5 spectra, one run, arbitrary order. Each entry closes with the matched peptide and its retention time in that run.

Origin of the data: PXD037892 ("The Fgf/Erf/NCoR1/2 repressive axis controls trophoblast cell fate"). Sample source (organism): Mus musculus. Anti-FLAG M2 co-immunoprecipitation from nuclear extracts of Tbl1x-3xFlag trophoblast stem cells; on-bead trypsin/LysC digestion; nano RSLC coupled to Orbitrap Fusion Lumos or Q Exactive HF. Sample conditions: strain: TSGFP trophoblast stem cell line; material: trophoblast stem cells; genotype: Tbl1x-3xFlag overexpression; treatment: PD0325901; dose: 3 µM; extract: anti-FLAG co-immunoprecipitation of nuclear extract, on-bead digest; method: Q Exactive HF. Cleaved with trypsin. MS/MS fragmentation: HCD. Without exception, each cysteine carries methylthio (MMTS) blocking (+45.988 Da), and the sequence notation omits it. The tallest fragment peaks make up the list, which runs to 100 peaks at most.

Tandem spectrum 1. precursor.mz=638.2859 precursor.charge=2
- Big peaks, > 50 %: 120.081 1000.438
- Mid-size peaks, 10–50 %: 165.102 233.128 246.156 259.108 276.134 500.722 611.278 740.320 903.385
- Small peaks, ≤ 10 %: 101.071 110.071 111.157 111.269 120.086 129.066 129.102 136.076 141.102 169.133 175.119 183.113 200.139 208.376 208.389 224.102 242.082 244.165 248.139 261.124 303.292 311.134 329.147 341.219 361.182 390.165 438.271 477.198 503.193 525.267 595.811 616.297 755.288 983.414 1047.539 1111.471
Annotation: 175.12 -> y1+; 246.16 -> y2+; 361.18 -> y3+; 611.28 -> y5+; 740.32 -> y6+; 903.39 -> y7+; 1000.44 -> y8+; 500.72 -> y8++; 276.13 -> b2+; 983.41 -> y8-NH3+; 1111.47 -> y9-NH3+; 259.11 -> b2-NH3+; 248.14 -> a2+; 233.13 -> internal-PY-CO; 261.12 -> internal-PY; 390.17 -> internal-PYE; 477.20 -> internal-PYES; 755.29 -> internal-PYESYD; 101.07 -> Q immonium; 120.08 -> F immonium; 136.08 -> Y immonium
Call: FQPYESYDAR, almost certain, 99%
Retention time: 78.0 min

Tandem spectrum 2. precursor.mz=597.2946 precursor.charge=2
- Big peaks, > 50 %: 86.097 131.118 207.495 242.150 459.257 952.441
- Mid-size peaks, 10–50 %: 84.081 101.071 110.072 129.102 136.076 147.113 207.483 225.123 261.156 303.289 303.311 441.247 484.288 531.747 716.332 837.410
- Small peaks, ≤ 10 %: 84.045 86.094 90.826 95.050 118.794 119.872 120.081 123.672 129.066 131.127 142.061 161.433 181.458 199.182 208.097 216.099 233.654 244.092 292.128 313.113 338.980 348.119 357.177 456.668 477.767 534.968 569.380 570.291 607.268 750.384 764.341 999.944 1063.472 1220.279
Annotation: 147.11 -> y1+; 261.16 -> y2+; 459.26 -> y4+; 750.38 -> y6+; 837.41 -> y7+; 952.44 -> y8+; 242.15 -> b2+; 357.18 -> b3+; 607.27 -> b5+; 129.10 -> y1-H2O+; 441.25 -> y4-H2O+; 570.29 -> y5-NH3+; 1063.47 -> y9-NH3+; 531.75 -> y9-H2O++; 225.12 -> b2-NH3+; 216.10 -> internal-TN; 244.09 -> internal-QN[Deamidated]; 292.13 -> internal-YQ; 84.05 -> Q-NH3 immonium; 84.08 -> K-NH3 immonium; 86.10 -> L/I immonium; 101.07 -> Q immonium; 136.08 -> Y immonium
Call: LQN[Deamidated]SYQPTNK, almost certain, 99%
Retention time: 40.9 min

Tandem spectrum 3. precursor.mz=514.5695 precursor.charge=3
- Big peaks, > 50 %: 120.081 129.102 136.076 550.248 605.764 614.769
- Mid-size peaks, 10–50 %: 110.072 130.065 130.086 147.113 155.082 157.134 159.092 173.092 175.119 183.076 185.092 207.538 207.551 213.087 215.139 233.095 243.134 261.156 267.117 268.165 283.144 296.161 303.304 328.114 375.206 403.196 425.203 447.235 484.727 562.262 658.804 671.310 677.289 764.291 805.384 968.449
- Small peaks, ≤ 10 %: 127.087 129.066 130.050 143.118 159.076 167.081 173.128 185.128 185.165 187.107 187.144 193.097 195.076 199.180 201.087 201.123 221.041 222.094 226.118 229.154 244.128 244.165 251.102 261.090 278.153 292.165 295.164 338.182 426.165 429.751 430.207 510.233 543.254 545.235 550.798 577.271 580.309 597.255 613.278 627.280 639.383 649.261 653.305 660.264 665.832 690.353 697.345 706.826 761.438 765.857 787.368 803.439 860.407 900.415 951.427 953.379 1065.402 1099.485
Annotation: 147.11 -> y1+; 261.16 -> y2+; 447.24 -> y3+; 562.26 -> y4+; 677.29 -> y5+; 805.38 -> y6+; 403.20 -> y6++; 968.45 -> y7+; 484.73 -> y7++; 1099.49 -> y8+; 550.25 -> y8++; 614.77 -> y9++; 671.31 -> y10++; 706.83 -> y11++; 201.09 -> b2+; 129.10 -> y1-H2O+; 130.09 -> y1-NH3+; 244.13 -> y2-NH3+; 430.21 -> y3-NH3+; 545.24 -> y4-NH3+; 660.26 -> y5-NH3+; 787.37 -> y6-H2O+; 951.43 -> y7-NH3+; 605.76 -> y9-H2O++; 183.08 -> b2-H2O+; 296.16 -> b3-H2O+; 425.20 -> b4-H2O+; 173.09 -> a2+; 157.13 -> internal-AL-CO; 185.13 -> internal-AL; 215.14 -> internal-LE-CO; 233.10 -> internal-EM-CO; 243.13 -> internal-LE; 261.09 -> internal-EM; 292.17 -> internal-YK; 136.08 -> Y immonium; 159.09 -> W immonium
Call: EALEMYKDDWNK, almost certain, 99%
Retention time: 91.1 min

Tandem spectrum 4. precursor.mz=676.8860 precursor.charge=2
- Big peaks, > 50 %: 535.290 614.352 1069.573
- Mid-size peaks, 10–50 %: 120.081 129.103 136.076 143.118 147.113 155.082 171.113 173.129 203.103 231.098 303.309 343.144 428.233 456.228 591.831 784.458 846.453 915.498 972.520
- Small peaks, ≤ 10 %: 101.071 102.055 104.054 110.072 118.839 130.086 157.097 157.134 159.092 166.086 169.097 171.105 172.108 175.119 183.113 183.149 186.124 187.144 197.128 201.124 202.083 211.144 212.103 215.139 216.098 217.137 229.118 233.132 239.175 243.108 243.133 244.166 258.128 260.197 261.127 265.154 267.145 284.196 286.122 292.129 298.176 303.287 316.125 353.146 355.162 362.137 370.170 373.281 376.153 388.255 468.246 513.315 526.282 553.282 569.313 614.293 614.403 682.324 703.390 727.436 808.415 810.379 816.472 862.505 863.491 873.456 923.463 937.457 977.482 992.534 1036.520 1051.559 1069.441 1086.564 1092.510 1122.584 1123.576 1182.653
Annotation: 147.11 -> y1+; 260.20 -> y2+; 388.26 -> y3+; 614.35 -> y5+; 727.44 -> y6+; 784.46 -> y7+; 915.50 -> y8+; 972.52 -> y9+; 1069.57 -> y10+; 535.29 -> y10++; 1182.65 -> y11+; 591.83 -> y11++; 171.11 -> b2+; 284.20 -> b3+; 569.31 -> b6+; 129.10 -> y1-H2O+; 130.09 -> y1-NH3+; 1051.56 -> y10-H2O+; 526.28 -> y10-H2O++; 143.12 -> a2+; 155.08 -> internal-PG; 183.15 -> internal-IP-CO; 211.14 -> internal-IP; 286.12 -> internal-PGM; 343.14 -> internal-PGMG; 355.16 -> internal-PEQ; 456.23 -> internal-PGMGI; 468.25 -> internal-IPEQ; 553.28 -> internal-PGMGIP; 101.07 -> Q immonium; 102.06 -> E immonium; 104.05 -> M immonium
Call: AVIPGMGIPEQLK, almost certain, 99%
Retention time: 124.7 min

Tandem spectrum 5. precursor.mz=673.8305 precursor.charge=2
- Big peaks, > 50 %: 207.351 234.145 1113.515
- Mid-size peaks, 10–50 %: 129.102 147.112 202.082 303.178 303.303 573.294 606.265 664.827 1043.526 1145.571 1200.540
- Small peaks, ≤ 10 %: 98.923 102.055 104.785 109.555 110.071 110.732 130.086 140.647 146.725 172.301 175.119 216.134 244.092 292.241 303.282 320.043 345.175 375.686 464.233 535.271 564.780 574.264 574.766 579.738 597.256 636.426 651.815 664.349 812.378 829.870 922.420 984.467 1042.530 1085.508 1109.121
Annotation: 147.11 -> y1+; 234.15 -> y2+; 464.23 -> y4+; 535.27 -> y5+; 1145.57 -> y10+; 573.29 -> y10++; 202.08 -> b2+; 812.38 -> b7+; 984.47 -> b9+; 1113.52 -> b10+; 1200.54 -> b11+; 129.10 -> y1-H2O+; 130.09 -> y1-NH3+; 216.13 -> y2-H2O+; 345.18 -> y3-H2O+; 564.78 -> y10-NH3++; 664.83 -> parent-H2O++; 102.06 -> E immonium
Call: SNPVREEATESK, almost certain, 99%
Retention time: 21.3 min